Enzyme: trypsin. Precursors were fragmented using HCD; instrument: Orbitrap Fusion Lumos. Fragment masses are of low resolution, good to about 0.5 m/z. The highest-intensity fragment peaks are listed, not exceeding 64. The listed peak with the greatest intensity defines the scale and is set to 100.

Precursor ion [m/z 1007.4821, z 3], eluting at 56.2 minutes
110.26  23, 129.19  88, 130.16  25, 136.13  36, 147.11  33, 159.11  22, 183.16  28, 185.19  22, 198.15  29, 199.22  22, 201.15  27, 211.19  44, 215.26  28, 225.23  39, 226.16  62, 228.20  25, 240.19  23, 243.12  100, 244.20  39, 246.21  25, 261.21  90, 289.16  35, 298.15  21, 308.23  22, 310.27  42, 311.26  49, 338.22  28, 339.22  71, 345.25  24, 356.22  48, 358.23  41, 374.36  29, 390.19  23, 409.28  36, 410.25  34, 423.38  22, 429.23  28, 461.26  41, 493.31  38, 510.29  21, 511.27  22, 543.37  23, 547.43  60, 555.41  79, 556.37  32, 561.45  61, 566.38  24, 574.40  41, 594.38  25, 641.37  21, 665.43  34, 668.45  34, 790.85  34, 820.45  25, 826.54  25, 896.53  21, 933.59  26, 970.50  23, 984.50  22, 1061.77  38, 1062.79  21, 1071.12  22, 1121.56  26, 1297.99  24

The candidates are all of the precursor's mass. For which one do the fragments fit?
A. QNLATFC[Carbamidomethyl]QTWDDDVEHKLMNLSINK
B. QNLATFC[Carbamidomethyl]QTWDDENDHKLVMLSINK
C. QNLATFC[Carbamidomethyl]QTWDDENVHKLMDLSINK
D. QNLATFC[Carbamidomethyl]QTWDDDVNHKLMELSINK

C: QNLATFC[Carbamidomethyl]QTWDDENVHKLMDLSINK.

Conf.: near certain
Matched peaks: y1-H2O (129.19), y1 (147.11), immonium W (159.11), b2 (243.12), y2 (261.21), b3-H2O (338.22), b3-NH3 (339.22), y6 2+ (345.25), b3 (356.22), y3 (374.36), b4-H2O (409.28), y4 (461.26), b5-H2O (510.29), b5-NH3 (511.27), y5 (574.40), y7 (820.45), y8 (933.59), y9 (1061.77), y9 13C (1062.79)